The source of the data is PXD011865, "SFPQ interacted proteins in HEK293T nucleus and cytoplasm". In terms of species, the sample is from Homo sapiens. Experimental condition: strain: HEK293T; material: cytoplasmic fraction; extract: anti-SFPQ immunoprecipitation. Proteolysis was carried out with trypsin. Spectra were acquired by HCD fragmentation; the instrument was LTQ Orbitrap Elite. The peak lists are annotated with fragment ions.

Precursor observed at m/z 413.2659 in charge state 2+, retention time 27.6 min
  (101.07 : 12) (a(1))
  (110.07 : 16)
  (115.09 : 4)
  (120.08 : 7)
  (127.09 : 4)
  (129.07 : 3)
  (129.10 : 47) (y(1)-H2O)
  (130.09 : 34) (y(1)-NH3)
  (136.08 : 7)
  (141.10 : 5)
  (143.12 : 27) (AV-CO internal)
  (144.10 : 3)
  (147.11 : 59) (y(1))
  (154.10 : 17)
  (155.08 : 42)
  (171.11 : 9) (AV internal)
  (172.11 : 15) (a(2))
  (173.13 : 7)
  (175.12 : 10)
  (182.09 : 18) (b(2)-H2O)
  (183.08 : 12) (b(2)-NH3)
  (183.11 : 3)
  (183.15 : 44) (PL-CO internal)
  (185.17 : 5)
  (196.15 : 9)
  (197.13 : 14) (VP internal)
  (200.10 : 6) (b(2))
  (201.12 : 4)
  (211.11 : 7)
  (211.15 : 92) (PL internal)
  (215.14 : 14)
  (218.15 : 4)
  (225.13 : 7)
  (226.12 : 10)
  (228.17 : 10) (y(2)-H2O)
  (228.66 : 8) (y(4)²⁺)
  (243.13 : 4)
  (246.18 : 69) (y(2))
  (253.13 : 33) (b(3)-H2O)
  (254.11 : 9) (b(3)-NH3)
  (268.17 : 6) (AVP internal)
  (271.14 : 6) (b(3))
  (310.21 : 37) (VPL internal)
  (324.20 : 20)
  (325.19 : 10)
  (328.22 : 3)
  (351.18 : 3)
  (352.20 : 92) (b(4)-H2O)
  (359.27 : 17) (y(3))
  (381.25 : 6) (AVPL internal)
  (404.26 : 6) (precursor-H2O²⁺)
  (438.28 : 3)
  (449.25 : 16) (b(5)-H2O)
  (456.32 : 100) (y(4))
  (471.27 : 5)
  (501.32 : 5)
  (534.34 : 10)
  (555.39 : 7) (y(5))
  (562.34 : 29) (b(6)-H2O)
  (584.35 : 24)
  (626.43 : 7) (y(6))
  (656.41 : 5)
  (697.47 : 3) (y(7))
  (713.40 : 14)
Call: QAAVPLVK, almost certain
Modifications: none; Formula: C38H68N10O10; Calculated monoisotopic mass: 824.5120 Da; Intensity explained: 74%; Cleavages seen: 7 of 7; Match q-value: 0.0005; Protein's organism: Homo sapiens; Measured neutral mass: 824.517 Da; Residues the ladder does not order: none